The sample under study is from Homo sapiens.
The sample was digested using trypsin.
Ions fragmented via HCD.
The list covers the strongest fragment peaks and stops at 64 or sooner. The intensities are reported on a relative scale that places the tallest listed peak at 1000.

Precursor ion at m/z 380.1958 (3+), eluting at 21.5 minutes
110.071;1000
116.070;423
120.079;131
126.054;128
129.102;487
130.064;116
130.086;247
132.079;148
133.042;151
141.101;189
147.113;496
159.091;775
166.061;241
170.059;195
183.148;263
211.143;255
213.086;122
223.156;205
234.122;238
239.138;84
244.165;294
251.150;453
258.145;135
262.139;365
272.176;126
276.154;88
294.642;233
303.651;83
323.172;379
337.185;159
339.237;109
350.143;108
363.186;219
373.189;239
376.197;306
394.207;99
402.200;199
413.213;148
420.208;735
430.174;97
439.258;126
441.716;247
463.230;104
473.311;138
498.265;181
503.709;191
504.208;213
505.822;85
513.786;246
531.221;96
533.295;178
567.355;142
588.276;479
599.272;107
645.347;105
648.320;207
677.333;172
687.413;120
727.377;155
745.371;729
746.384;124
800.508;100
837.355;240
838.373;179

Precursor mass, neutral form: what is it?
Mass (neutral) 1137.566 Da, computed as (m/z − 1.00728) × 3.

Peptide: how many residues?
10 amino acid residues.

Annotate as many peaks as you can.
147.11 → y1+
262.14 → y2+
363.19 → y3+
420.21 → y4+
533.30 → y5+
648.32 → y6+
745.37 → y7+
373.19 → y7++
441.72 → y8++
498.27 → y9++
394.21 → b3+
303.65 → b5++
129.10 → y1-H2O+
130.09 → y1-NH3+
402.20 → y4-H2O+
258.15 → y5-H2O++
239.14 → b2-H2O+
376.20 → b3-H2O+
588.28 → b5-H2O+
294.64 → b5-H2O++
116.07 → a1+
213.09 → int PD
223.16 → int LH-CO
251.15 → int LH
350.14 → int HPD
463.23 → int LHPD
110.07 → immonium H

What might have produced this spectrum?
[Acetyl]-TLHPDLGTDK
Certainty: secure

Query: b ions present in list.
b3 and b5.

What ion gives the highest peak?
You are looking at immonium H at m/z 110.071, which corresponds to the immonium ion of histidine.

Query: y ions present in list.
y1, y2, y3, y4, y5, y6, y7, y8 and y9.